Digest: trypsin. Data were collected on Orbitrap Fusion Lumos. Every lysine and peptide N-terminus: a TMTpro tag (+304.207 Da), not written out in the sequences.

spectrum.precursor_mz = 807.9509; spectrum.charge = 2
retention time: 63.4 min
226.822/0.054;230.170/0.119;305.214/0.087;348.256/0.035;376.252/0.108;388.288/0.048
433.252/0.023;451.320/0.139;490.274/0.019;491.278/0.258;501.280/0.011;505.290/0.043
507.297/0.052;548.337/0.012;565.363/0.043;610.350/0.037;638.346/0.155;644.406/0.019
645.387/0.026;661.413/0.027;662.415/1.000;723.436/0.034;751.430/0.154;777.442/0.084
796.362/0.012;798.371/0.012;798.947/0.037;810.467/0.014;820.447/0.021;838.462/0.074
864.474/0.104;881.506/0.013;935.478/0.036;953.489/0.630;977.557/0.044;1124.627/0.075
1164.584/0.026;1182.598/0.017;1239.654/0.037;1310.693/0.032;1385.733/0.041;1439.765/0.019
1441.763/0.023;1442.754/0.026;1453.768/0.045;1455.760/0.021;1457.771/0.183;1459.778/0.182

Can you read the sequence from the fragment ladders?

Precursor m/z 807.9509 at 2+ works out to 1613.887 Da neutral mass.

y ladder from the C-terminus, baseline water + proton = 19.018:
y1 451.320: +432.302 = K(+304.21)
y2 565.363: +114.043 = N
y3 662.415: +97.052 = P
y4 777.442: +115.027 = D
y5 864.474: +87.032 = S
y6 977.557: +113.083 = L/I
y7 1124.627: +147.070 = F
y8 1239.654: +115.027 = D
Intact peptide (MH+) less the final y ion: 375.24 = A with the terminal +304.21

The b-ion series, read from the N-terminus, with a start of 1.007 (one proton):
b1 376.252: +375.245 = A with the terminal +304.21
b2 491.278: +115.026 = D
b3 638.346: +147.068 = F
b4 751.430: +113.084 = L/I
b5 838.462: +87.032 = S
b6 953.489: +115.027 = D
b8 1164.584: +211.095 = a gap that may be N + P (this step gives no order)
What is left from the last b ion to MH+ less water: 432.30 = K(+304.21)

The matching sequence is ADFLSDPNK, which has a calculated mass of 1613.891 Da. The mass differences alone cannot distinguish L from I.

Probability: 0.99
Interpreted peaks: 305.21 cleaved tag, 348.26 a1, 376.25 b1, 451.32 y1, 491.28 b2, 548.34 y2-NH3, 565.36 y2, 610.35 a3, 638.35 b3, 644.41 y3-H2O, 645.39 y3-NH3, 662.42 y3, 723.44 a4, 751.43 b4, 777.44 y4, 798.95 prec-H2O++, 810.47 a5, 820.45 b5-H2O, 838.46 b5, 864.47 y5, 935.48 b6-H2O, 953.49 b6, 977.56 y6, 1124.63 y7, 1164.58 b8, 1239.65 y8